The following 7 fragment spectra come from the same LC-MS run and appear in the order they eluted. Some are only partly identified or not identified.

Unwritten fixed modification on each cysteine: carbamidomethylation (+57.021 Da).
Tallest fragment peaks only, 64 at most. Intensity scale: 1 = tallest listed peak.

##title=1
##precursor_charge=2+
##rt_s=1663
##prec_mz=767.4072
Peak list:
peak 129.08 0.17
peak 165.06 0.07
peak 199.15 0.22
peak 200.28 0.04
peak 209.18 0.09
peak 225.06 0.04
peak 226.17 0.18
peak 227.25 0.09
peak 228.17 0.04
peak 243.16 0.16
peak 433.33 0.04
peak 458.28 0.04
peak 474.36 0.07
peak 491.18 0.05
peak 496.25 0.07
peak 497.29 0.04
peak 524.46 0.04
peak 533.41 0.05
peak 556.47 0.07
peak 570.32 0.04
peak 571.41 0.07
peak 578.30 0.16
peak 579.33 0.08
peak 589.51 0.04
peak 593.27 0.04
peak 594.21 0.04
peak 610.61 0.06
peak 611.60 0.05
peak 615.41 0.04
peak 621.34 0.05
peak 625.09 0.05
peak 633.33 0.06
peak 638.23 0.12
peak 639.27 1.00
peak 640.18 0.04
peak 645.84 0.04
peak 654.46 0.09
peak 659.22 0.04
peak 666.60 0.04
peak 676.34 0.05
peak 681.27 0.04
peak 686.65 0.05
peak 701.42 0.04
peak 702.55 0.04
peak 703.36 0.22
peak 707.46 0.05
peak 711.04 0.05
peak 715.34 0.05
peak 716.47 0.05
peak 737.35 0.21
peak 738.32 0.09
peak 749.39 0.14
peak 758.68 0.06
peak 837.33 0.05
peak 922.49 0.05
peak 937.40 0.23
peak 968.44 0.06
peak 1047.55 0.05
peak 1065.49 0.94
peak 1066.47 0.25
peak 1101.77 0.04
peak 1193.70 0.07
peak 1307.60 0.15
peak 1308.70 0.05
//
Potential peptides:
* LINKPMVGPEAGGTK with a sodium ion in place of a proton (+21.982 Da); the site is not settled (prob. 0.90)
Source protein: STE20-like serine/threonine-protein kinase (SLK, Q9H2G2)
Organism: Homo sapiens
Peak labels:
y1-H2O: 129.08
a2: 199.15
b2-H2O: 209.18
y5: 433.33
y11++: 533.41
y13++: 654.46
y7: 681.27
y14++: 711.04
y8: 738.32
y9: 837.33
y10: 968.44
y11-H2O: 1047.55
y11: 1065.49
y11 iso1: 1066.47
y12: 1193.70
y13: 1307.60
y13 iso1: 1308.70

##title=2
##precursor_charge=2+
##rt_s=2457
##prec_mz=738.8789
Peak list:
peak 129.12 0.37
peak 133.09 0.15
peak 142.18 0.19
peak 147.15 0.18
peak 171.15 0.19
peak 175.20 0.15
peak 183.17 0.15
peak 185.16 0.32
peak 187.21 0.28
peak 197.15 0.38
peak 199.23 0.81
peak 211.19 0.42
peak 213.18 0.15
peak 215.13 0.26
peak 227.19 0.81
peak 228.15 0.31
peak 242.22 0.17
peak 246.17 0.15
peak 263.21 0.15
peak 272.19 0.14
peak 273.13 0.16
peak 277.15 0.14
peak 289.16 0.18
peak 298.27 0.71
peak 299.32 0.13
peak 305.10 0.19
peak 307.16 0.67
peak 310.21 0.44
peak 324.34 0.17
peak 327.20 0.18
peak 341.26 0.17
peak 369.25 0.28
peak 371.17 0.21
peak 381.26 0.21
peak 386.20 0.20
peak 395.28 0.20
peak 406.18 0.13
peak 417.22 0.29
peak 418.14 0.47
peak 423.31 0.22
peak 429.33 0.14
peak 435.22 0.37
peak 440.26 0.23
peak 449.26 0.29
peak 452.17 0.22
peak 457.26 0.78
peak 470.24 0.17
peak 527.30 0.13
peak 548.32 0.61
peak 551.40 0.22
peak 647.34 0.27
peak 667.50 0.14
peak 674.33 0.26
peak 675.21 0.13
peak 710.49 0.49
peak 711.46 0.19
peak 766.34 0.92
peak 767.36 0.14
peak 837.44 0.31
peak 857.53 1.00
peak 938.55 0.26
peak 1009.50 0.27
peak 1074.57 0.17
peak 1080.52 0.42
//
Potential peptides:
* LTTSGCPLVIQCK (prob. 0.99)
PTMs: only the fixed ones
Calculated monoisotopic mass: 1475.7476 Da
Matched intensity: 33%
Source protein: Phosphatidylinositol-3,5-bisphosphate 3-phosphatase MTMR6 (MTMR6, Q9Y217)
Organism: Homo sapiens
Peak labels:
y1-H2O: 129.12
y1: 147.15
a2: 187.21
b2-H2O: 197.15
b2: 215.13
y2-H2O: 289.16
b3-H2O: 298.27
y2: 307.16
y3-H2O: 417.22
y3-NH3: 418.14
y7++: 429.33
y3: 435.22
y4: 548.32
y5: 647.34
y7: 857.53
y9: 1074.57

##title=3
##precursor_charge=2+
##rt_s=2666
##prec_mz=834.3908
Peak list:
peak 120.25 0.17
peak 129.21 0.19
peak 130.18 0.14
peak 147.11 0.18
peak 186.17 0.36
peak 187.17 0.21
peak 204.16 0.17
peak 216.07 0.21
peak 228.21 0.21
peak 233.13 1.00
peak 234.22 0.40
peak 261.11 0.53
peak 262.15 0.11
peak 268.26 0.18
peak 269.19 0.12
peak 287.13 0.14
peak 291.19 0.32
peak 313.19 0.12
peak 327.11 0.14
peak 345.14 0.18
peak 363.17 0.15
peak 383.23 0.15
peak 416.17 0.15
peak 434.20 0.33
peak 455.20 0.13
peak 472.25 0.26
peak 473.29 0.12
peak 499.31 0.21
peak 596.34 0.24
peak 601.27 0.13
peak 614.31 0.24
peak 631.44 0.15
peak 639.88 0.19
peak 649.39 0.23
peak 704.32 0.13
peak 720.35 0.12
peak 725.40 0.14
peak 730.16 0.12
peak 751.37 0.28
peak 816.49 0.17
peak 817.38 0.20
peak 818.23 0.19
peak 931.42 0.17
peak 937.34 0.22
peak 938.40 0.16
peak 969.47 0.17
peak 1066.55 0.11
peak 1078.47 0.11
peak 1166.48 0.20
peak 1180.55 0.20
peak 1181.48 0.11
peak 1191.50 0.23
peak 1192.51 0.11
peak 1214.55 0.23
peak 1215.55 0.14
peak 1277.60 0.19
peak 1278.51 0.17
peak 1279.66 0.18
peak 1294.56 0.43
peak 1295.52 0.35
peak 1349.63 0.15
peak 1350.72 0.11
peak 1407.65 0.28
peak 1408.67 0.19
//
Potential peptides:
* IFINNEWHDSVSGK plus a sodium ion in place of a proton (+21.982 Da), site not determined (prob. 0.90)
Source protein: Aldehyde dehydrogenase 1A1 (ALDH1A1, P00352)
Organism: Homo sapiens
Peak labels:
imm F: 120.25
y1-H2O: 129.21
y1: 147.11
y2-H2O: 186.17
y2: 204.16
a2: 233.13
b2: 261.11
y3: 291.19
b9++ or y6-H2O: 596.34
y6: 614.31
y12++: 704.32
y7: 751.37
y8: 937.34
y8 iso1: 938.40
y9: 1066.55
y10: 1180.55
y10 iso1: 1181.48
b9: 1191.50
b9 iso1: 1192.51
y11: 1294.56
y11 iso1: 1295.52
a11: 1349.63
y12: 1407.65
y12 iso1: 1408.67

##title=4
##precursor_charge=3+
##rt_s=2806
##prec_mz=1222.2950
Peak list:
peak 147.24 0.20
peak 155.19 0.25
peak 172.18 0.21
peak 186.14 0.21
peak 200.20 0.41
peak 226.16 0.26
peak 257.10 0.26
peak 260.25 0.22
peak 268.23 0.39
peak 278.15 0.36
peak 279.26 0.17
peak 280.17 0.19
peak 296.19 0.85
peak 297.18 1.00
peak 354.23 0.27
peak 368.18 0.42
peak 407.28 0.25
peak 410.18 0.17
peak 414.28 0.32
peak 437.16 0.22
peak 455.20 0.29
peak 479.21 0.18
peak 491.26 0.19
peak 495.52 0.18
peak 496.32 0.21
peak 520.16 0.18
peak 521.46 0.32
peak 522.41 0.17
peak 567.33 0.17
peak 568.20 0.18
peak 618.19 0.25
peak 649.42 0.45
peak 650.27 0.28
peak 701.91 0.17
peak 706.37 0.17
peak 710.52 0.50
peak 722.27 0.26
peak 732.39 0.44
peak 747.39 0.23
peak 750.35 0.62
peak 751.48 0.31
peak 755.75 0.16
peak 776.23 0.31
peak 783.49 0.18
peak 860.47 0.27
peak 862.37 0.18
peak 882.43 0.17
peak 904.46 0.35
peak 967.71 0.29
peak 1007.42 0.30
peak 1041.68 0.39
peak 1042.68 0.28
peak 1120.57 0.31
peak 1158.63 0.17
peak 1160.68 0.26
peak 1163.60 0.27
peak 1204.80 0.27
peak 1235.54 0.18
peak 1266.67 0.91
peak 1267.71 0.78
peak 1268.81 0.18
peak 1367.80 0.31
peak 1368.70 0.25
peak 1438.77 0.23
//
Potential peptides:
* QAPPTPQQTPSTQAQGLPAQAQATPQHQQQLFLK (prob. 0.90)
PTMs: none
Calculated monoisotopic mass: 3663.8758 Da
Matched intensity: 37%
Source protein: AP2-associated protein kinase 1 (AAK1, Q2M2I8)
Organism: Homo sapiens
Peak labels:
y1: 147.24
a2: 172.18
b2: 200.20
y2: 260.25
b3-NH3: 280.17
b3: 297.18
y3: 407.28
y4: 520.16
y8++: 521.46
y6: 776.23
y7: 904.46
y17++: 967.71
y8: 1041.68
y8 iso1: 1042.68
y10: 1266.67
y10 iso1: 1267.71
y11: 1367.80
y11 iso1: 1368.70
y12: 1438.77

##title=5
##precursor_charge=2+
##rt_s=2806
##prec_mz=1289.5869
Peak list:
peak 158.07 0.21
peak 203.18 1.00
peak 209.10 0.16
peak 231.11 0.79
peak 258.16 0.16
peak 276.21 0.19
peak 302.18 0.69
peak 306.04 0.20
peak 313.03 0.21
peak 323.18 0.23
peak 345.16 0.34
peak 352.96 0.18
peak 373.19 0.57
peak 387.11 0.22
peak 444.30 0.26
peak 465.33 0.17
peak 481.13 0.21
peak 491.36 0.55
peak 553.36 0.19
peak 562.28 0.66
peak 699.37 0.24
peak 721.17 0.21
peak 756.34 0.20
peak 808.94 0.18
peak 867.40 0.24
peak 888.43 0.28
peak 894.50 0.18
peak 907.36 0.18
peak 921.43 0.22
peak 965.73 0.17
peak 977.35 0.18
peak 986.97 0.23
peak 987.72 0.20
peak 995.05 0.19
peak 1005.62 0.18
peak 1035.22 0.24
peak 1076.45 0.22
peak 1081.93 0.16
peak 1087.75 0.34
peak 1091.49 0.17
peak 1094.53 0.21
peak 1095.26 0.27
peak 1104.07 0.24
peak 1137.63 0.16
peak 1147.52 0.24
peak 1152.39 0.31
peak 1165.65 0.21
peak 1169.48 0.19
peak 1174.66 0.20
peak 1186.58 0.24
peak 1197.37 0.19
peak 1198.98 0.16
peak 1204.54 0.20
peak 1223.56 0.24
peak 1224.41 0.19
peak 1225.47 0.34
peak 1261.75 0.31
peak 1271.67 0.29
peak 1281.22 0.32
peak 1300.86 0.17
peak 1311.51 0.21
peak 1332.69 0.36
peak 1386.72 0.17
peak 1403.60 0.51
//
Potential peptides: no confident match

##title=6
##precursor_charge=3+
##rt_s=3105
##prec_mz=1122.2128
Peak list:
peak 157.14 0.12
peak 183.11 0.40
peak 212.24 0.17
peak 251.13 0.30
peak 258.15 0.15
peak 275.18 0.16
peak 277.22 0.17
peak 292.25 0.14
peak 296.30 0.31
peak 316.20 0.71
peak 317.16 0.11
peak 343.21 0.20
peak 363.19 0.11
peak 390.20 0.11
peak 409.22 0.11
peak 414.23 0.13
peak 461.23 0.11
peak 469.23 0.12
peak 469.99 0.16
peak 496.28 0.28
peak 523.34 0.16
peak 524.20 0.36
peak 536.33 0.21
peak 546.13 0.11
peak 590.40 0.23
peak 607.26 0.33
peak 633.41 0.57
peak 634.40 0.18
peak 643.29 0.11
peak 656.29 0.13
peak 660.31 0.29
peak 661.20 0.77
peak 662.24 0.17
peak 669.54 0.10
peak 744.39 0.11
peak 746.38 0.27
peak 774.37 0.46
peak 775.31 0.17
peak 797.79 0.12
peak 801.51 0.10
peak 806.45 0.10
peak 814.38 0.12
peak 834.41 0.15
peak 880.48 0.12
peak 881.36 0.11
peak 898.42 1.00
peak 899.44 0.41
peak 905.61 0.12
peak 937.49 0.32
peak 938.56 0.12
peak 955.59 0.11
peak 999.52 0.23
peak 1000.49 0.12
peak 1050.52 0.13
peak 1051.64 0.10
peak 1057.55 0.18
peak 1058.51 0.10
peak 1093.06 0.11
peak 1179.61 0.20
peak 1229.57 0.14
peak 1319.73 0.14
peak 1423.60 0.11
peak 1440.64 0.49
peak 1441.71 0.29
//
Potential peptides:
* EVHGMAQPSQNNYWKAMEGIFMKPSELLK selected as M+1 (prob. 0.35)
Peak labels:
b4++: 212.24
b9++: 469.23
b11++: 590.40
b6-H2O: 607.26
y14++: 797.79
y7: 814.38
b9: 937.49
b9 iso1: 938.56
y18++: 1093.06
b11: 1179.61

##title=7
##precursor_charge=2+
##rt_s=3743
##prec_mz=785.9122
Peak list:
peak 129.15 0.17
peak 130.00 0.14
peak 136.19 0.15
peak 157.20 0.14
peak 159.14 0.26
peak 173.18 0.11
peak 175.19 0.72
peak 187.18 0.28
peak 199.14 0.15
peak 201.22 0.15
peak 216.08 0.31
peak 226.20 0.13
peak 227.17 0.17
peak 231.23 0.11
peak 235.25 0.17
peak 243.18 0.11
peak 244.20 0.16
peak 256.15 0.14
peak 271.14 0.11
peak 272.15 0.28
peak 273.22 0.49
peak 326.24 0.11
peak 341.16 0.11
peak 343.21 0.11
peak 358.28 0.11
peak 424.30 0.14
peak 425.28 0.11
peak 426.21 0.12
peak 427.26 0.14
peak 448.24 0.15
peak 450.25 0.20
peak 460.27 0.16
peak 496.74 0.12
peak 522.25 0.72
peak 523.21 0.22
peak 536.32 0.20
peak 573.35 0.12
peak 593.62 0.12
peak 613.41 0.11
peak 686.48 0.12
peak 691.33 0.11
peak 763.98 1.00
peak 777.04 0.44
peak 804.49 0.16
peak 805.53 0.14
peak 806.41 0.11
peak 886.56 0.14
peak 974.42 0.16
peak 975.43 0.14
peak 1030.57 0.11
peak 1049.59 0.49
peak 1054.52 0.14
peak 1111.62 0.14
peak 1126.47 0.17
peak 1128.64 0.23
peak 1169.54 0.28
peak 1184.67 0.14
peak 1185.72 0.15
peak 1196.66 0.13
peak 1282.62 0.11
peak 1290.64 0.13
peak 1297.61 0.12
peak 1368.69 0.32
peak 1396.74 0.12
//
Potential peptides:
* TGLIDYNQLALTAR and a sodium ion in place of a proton (+21.982 Da), position not fixed by the fragments (prob. 0.90)
Source protein: Serine hydroxymethyltransferase, mitochondrial (SHMT2, P34897)
Organism: Homo sapiens
Peak labels:
imm Y: 136.19
y1-H2O: 157.20
b2: 159.14
y1: 175.19
a3: 244.20
b3: 272.15
y4: 460.27
b5: 522.25
b5 iso1: 523.21
precursor-H2O++: 777.04
y8: 886.56
y9: 1049.59
b10: 1111.62
y10-NH3: 1169.54
a11: 1196.66
y11-NH3: 1282.62
a13: 1368.69
b13: 1396.74

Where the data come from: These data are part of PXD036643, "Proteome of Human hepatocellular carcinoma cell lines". Species: Homo sapiens. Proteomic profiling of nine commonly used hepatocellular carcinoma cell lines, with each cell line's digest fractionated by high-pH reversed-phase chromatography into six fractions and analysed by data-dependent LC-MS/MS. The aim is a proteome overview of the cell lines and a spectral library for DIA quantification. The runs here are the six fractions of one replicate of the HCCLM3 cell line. enzyme=trypsin. Spectra were acquired by HCD fragmentation; the instrument was Q Exactive HF. Fragment tolerance: 0.5 m/z.